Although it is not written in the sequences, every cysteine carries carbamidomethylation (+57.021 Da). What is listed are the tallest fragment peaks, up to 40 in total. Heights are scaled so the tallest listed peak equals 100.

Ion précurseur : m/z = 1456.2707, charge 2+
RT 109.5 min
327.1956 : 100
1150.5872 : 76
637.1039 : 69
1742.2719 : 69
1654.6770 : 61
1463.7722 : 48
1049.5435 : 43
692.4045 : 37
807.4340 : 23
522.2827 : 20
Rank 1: NVLIFDLGGGTFDVSILTIEDGIFEVK (possible)
What each peak is: 327.20 = b(3), 522.28 = y(4), 692.40 = y(6), 807.43 = y(7), 1049.54 = y(9), 1150.59 = y(10), 1463.77 = y(13)

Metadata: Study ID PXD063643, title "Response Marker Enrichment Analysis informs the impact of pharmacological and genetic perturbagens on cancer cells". Sample organism: Homo sapiens. Protein cleavage by trypsin. Data acquired on Q Exactive.